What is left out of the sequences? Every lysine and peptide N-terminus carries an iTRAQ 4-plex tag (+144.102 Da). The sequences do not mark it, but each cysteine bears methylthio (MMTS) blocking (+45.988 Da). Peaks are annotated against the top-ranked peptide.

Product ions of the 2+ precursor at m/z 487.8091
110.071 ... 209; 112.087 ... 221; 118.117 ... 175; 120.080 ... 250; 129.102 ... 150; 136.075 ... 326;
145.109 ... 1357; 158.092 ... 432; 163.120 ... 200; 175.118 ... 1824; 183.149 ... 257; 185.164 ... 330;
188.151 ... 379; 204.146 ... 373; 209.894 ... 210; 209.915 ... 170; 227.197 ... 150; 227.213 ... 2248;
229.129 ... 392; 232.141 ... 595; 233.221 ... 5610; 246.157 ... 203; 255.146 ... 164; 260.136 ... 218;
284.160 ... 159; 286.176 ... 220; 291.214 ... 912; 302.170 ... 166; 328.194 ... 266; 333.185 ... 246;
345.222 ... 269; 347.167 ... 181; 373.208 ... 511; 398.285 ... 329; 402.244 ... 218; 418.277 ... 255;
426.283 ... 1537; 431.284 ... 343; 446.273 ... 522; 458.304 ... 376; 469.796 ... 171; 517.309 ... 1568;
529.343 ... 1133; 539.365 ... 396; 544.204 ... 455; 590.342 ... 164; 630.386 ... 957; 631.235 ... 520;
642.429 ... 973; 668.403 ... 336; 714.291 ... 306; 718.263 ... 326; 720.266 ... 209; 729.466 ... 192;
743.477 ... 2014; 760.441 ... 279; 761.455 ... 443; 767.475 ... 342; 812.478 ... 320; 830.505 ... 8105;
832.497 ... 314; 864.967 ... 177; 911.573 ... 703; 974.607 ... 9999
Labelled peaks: imm R-NH3 = 112.087 | whole tag = 145.109 | y1-NH3 = 158.092 | y1 = 175.118 | a1 = 204.146 | y2-NH3 = 229.129 | b1 = 232.141 | y2 = 246.157 | int. TLA = 286.176 | y3-NH3 = 328.194 | b2 = 333.185 | y3 = 345.222 | a3 = 418.277 | b3 = 446.273 | y4 = 458.304 | b4 = 517.309 | y5 = 529.343 | b5 = 630.386 | y6 = 642.429 | b6 = 729.466 | y7 = 743.477 | p = 974.607
Call: STLALVAR
Chance of being right: 99%
Formula: C40[13C]3H79N12[15N]O12 | Theoretical neutral mass: 973.6042 Da | Precursor error: -0.6 ppm | Bond coverage: 7 of 7 | Order not shown by the fragments: none

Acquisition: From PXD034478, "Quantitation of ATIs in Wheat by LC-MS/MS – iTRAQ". The study covers Triticum aestivum and Triticum turgidum subsp. durum. The sample: material: wholemeal flour (grain); extract: total extractable protein (50% 1-propanol, Tris-HCl, DTT), tryptic peptides; itraq mix: control cultivar (114, 116) and ATI-silenced line (115, 117). Proteins were subjected to digestion with trypsin. MS instrument: Q Exactive HF.